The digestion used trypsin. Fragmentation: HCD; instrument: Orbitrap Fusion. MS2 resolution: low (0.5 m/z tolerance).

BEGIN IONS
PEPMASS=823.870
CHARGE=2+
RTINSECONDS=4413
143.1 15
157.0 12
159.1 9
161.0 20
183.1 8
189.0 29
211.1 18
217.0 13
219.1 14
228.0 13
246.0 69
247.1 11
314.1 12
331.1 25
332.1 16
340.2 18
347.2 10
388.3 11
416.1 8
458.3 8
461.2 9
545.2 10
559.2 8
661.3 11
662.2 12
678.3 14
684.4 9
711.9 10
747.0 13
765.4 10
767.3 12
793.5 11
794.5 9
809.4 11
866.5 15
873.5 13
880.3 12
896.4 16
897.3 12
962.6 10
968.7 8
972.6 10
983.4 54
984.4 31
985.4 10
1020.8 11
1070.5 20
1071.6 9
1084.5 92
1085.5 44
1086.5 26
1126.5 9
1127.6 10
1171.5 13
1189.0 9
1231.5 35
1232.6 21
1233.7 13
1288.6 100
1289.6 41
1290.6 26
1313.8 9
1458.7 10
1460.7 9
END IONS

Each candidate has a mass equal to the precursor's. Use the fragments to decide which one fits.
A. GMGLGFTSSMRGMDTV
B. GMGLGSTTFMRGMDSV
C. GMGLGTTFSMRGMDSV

A. Matched fragment ions of the b and y series: 14 for A, 8 for B and 8 for C.

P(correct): 99%
Peak identities: y12 (1288.6), y10 (1084.5), b3 (246.0), y9 (983.4), y10 iso1 (1085.5), y12 iso1 (1289.6), y11 (1231.5), y9 iso1 (984.4), b2 (189.0), a4 (331.1), y11 iso1 (1232.6), a2 (161.0), y8 (896.4), y2 (219.1), y6 (678.3), b3-H2O (228.0), y7 (809.4), a5 (388.3), y6-NH3 (661.3), y14 (1458.7), b6-H2O (545.2), b15++ (765.4), b5 (416.1)